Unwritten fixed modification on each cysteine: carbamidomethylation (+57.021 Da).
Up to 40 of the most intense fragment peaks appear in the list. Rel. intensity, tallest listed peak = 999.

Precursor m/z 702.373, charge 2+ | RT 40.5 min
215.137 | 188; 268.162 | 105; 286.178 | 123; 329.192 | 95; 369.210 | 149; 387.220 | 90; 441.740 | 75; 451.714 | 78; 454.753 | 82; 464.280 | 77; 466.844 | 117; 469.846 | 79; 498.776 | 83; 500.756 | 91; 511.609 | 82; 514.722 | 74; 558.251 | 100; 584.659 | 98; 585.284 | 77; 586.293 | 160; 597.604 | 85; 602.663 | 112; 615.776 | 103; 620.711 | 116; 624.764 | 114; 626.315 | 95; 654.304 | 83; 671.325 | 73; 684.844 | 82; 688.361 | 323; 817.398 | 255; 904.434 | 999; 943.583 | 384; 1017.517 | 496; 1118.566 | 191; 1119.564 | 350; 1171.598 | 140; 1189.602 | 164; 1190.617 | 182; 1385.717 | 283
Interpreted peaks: y6 (688.361); y7 (817.398); y8 (904.434); y9 (1017.517); y10 (1118.566); y11 (1189.602); b2 (215.137); b3 (286.178); b4 (387.220); y11-H2O (1171.598); b3-H2O (268.162); b4-H2O (369.210)
Ranked matches:
1. TLATLSENNLEAK (99%)
Mods: none; Theoretical neutral mass: 1402.7304 Da; Share of listed intensity explained: 48%; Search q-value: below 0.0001; From protein: Large ribosomal subunit protein mL46 (MRPL46, Q3SZ22); Position in protein: 189-201; Species: Bos taurus

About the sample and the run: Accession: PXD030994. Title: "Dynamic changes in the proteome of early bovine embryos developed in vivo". The sample derives from Bos taurus. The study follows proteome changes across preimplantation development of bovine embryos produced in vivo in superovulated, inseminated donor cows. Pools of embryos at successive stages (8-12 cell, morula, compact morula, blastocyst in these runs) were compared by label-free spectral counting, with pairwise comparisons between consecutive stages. The protein sample was treated with trypsin for digestion. Measured on timsTOF Pro.